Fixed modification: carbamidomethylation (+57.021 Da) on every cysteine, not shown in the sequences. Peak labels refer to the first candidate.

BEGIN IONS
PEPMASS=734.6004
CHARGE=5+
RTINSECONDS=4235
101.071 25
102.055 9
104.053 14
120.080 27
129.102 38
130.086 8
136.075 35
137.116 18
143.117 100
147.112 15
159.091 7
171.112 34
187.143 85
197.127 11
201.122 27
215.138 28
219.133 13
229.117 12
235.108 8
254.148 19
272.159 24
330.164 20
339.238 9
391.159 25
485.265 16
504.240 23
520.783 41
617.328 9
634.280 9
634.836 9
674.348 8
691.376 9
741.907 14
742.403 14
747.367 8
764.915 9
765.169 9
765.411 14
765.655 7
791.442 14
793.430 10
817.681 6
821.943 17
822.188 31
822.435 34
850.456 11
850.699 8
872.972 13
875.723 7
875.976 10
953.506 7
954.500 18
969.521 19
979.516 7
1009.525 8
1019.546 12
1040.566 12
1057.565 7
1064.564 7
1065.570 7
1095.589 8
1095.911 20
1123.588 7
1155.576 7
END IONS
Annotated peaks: 147.112 = y1, 969.521 = y8, 485.265 = y8^2+, 1040.566 = y9, 520.783 = y9^2+, 1155.576 = y10, 634.836 = y11^2+, 691.376 = y12^2+, 741.907 = y13^2+, 791.442 = y14^2+, 872.972 = y15^2+, 954.500 = y16^2+, 1019.546 = y25^3+, 1095.589 = y27^3+, 171.112 = b2, 272.159 = b3, 129.102 = y1-H2O, 130.086 = y1-NH3, 254.148 = b3-H2O, 143.117 = a2, 187.143 = int. IT-CO, 197.127 = int. IT-H2O, 201.122 = int. IS, 215.138 = int. IT, 229.117 = int. ID, 330.164 = int. TID, 102.055 = imm E, 120.080 = imm F, 136.075 = imm Y, 159.091 = imm W, 742.403 = y13^2+ M+1
Peptide call: GITIDISLWKFETSK(ac)YYVTIIDAPGHRDFIK, probability 0.35 or GITIDISLWK(ac)FETSKYYVTIIDAPGHRDFIK, probability 0.30 or (ac)-GITIDISLWKFETSKYYVTIIDAPGHRDFIK, probability 0.25
The peaks do not settle the modification site.
Observed mass: 3667.966 Da

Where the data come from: The origin of the sample is Homo sapiens. The sample: material: cell lysate; method: SILAC, Q Exactive; silac pair: MCF-10A vs MCF-7. The peptides come from proteins digested with trypsin. Ion dissociation was performed by HCD.